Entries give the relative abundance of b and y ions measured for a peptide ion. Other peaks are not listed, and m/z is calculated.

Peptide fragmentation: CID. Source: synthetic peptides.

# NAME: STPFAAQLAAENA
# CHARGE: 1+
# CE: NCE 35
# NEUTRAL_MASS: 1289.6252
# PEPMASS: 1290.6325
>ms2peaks
(588.299,2) = y6|(703.341,7) = b7|(716.357,8) = y7|(787.394,5) = y8|(816.425,27) = b8|(858.432,5) = y9|(887.462,34) = b9|(958.499,36) = b10|(1087.542,100) = b11|(1102.553,66) = y11|
(1201.585,79) = b12|(1203.600,1) = y12

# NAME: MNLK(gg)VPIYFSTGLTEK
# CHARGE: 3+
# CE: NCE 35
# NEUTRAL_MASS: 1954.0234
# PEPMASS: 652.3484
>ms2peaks
(246.091,11) = b2|(274.158,2) = y5++|(276.155,3) = y2|(350.694,2) = b5++|(359.175,13) = b3|(368.198,1) = y7++|(377.203,15) = y3|(399.221,4) = b6++|(441.732,23) = y8++|(455.763,17) = b7++|
(490.287,10) = y4|(523.264,50) = y9++|(537.294,20) = b8++|(547.309,45) = y5|(579.806,3) = y10++|(601.313,13) = b4|(610.828,24) = b9++|(628.332,100) = y11++|(677.866,23) = y12++|(700.381,64) = b5|
(704.868,10) = b11++|(733.379,7) = b12++|(735.388,73) = y7|(789.921,8) = b13++|(797.434,2) = b6|(798.935,30) = y13++|(840.445,4) = b14++|(855.477,54) = y14++|(882.457,54) = y8|(904.966,6) = b15++|
(910.518,28) = b7|(912.499,30) = y15++|(1045.520,32) = y9|(1073.581,14) = b8|(1158.604,2) = y10|(1220.650,2) = b9|(1255.657,7) = y11

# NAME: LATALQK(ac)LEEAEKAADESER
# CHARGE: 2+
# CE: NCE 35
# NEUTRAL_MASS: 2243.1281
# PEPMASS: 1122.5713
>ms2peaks
(357.213,6) = b4|(391.194,18) = y3|(470.297,7) = b5|(520.236,49) = y4|(553.260,3) = y10++|(570.319,5) = b10++|(598.356,9) = b6|(605.838,4) = b11++|(617.781,8) = y11++|(635.263,35) = y5|
(670.359,7) = b12++|(682.302,2) = y12++|(706.300,42) = y6|(734.406,4) = b13++|(738.844,5) = y13++|(768.461,16) = b7|(769.925,10) = b14++|(777.337,87) = y7|(805.443,5) = b15++|(823.897,9) = y14++|
(881.545,21) = b8|(887.926,9) = y15++|(905.432,95) = y8|(927.478,15) = b17++|(944.468,26) = y16++|(970.994,10) = b18++|(979.987,29) = y17++|(1010.588,15) = b9|(1030.511,42) = y18++|(1034.475,40) = y9|
(1035.516,22) = b19++|(1066.029,24) = y19++|(1105.512,100) = y10|(1139.631,10) = b10|(1210.668,16) = b11|(1234.555,61) = y11|(1339.710,28) = b12|(1363.597,70) = y12|(1467.805,3) = b13|(1476.681,71) = y13|
(1538.842,30) = b14|(1609.880,16) = b15|(1646.787,59) = y14|(1724.906,56) = b16|(1774.845,9) = y15|(1853.949,12) = b17|(1887.929,5) = y16|(1940.981,9) = b18

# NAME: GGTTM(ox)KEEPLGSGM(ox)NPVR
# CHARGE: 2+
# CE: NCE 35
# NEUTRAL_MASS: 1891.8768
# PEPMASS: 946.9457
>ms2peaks
(371.240,8) = y3|(464.181,3) = b5|(485.283,5) = y4|(592.276,5) = b6|(631.290,2) = b13++|(632.318,3) = y5|(689.340,11) = y6|(704.808,5) = b14++|(715.359,11) = y13++|(721.319,13) = b7|
(776.372,10) = y7|(788.877,8) = y14++|(833.393,30) = y8|(839.400,8) = y15++|(850.361,43) = b8|(889.924,8) = y16++|(918.435,3) = y17++|(1043.530,100) = y10|(1060.498,13) = b10|(1117.519,3) = b11|
(1172.573,35) = y11|(1204.551,6) = b12|(1301.615,29) = y12|(1408.608,2) = b14|(1429.710,11) = y13|(1522.651,3) = b15|(1718.772,3) = b17

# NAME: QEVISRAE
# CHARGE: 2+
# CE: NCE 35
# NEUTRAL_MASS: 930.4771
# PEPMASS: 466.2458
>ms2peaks
(148.060,9) = y1|(219.098,18) = y2|(258.108,24) = b2|(288.161,9) = y5++|(337.695,25) = y6++|(357.177,26) = b3|(375.199,49) = y3|(392.719,15) = b7++|(402.217,3) = y7++|(462.231,100) = y4|
(557.293,3) = b5|(575.315,100) = y5|(674.383,43) = y6|(713.394,5) = b6|(784.431,3) = b7|(803.426,2) = y7

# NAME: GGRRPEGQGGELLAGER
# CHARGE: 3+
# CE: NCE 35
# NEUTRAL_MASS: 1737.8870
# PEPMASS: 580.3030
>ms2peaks
(175.119,8) = y1|(214.130,3) = b4++|(262.656,2) = b5++|(271.151,3) = b3|(304.162,1) = y2|(327.178,23) = b6++|(329.698,2) = y6++|(355.688,7) = b7++|(361.183,12) = y3|(394.219,2) = y7++|
(419.718,5) = b8++|(427.252,4) = b4|(432.220,41) = y4|(448.228,4) = b9++|(451.241,1) = y9++|(476.739,6) = b10++|(515.270,5) = y10++|(524.305,7) = b5|(541.260,44) = b11++|(543.781,3) = y11++|
(545.304,44) = y5|(597.802,18) = b12++|(608.302,3) = y12++|(653.348,5) = b6|(654.344,37) = b13++|(656.828,4) = y13++|(658.388,36) = y6|(689.863,32) = b14++|(710.369,2) = b7|(718.374,33) = b15++|
(734.879,14) = y14++|(782.895,100) = b16++|(787.431,8) = y7|(844.452,9) = y8|(901.474,20) = y9|(1029.532,2) = y10|(1086.554,13) = y11|(1312.649,3) = y13

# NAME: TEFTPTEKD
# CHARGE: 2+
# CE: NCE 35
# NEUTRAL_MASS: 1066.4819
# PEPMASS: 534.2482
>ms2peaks
(231.098,52) = b2|(262.140,5) = y2|(378.166,11) = b3|(419.203,6) = y7++|(467.729,6) = b8++|(479.214,16) = b4|(483.724,2) = y8++|(492.230,2) = y4|(589.283,36) = y5|(677.314,2) = b6|
(690.330,28) = y6|(806.357,5) = b7|(837.399,100) = y7|(934.452,2) = b8

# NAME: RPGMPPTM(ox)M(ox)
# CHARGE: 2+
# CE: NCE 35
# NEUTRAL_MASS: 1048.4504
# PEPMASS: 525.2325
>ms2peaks
(166.053,12) = y1|(254.161,12) = b2|(311.183,1) = b3|(313.089,7) = y2|(414.136,7) = y3|(442.223,100) = b4|(511.189,4) = y4|(539.276,4) = b5|(608.242,86) = y5|(636.329,1) = b6|
(737.376,10) = b7|(796.304,6) = y7|(884.412,24) = b8

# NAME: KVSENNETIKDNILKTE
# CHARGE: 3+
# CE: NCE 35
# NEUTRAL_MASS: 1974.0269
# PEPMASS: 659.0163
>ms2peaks
(228.171,3) = b2|(249.108,14) = y2|(315.203,2) = b3|(359.211,3) = y6++|(377.203,10) = y3|(401.190,2) = b7++|(444.245,2) = b4|(451.714,1) = b8++|(480.772,5) = y8++|(490.287,9) = y4|
(537.314,8) = y9++|(558.288,3) = b5|(572.304,4) = b10++|(587.838,9) = y10++|(603.371,13) = y5|(629.817,12) = b11++|(652.359,2) = y11++|(672.331,3) = b6|(686.839,4) = b12++|(709.380,2) = y12++|
(717.414,9) = y6|(743.381,16) = b13++|(766.402,5) = y13++|(799.923,44) = b14++|(801.374,21) = b7|(830.923,5) = y14++|(832.441,15) = y7|(863.970,100) = b15++|(874.439,69) = y15++|(902.421,7) = b8|
(914.494,26) = b16++|(923.973,74) = y16++|(960.536,8) = y8|(1015.505,23) = b9|(1073.620,3) = y9|(1143.600,3) = b10|(1174.668,1) = y10|(1258.627,2) = b11|(1372.670,1) = b12

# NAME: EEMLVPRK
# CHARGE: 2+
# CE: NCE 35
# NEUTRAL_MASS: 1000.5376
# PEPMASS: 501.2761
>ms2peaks
(259.092,16) = b2|(303.214,3) = y2|(306.713,4) = y5++|(372.233,63) = y6++|(390.133,13) = b3|(400.267,100) = y3|(428.223,5) = b7++|(436.755,16) = y7++|(602.285,7) = b5|(612.419,32) = y5|
(699.338,1) = b6|(743.460,23) = y6|(855.439,4) = b7